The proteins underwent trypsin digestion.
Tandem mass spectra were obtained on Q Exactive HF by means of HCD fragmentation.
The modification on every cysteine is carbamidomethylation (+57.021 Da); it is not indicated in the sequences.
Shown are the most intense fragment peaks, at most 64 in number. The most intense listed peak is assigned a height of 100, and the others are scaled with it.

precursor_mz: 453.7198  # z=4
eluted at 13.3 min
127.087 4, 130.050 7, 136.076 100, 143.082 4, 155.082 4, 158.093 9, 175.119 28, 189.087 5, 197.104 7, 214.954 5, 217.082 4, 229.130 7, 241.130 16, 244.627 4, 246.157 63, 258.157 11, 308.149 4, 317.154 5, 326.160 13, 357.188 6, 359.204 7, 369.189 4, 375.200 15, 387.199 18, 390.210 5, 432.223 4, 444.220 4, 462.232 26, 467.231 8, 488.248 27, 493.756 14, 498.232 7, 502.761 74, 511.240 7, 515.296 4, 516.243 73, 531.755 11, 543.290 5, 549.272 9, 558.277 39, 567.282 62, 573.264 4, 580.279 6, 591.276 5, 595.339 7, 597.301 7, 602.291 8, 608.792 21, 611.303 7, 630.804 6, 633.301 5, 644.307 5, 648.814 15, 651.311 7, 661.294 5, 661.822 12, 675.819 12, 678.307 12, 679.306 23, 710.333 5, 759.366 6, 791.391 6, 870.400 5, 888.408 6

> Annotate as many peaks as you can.
175.119,y1
246.157,y2
375.200,y3
462.232,y4
591.276,y5
678.307,y6
791.391,y7
502.761,y9^2+
567.282,y10^2+
648.814,y11^2+
258.157,b2
387.199,b3
516.243,b4
679.306,b5
511.240,b8^2+
611.303,b10^2+
675.819,b11^2+
158.093,y1-17
229.130,y2-17
357.188,y3-18
444.220,y4-18
573.264,y5-18
493.756,y9-18^2+
558.277,y10-18^2+
241.130,b2-17
369.189,b3-18
498.232,b4-18
661.294,b5-18
602.291,b10-18^2+
710.333,b12-18^2+
359.204,a3
488.248,a4
651.311,a5
189.087,internal SE-28
217.082,internal SE
136.076,imm Y

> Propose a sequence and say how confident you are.
TREEYEGRLSESEAR (0.99)

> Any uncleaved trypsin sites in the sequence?
2 missed, following R2 and R8.

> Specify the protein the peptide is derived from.
Putative Response regulator (NITINOP_2561, A0A0S4KVX9), residues 364 to 378.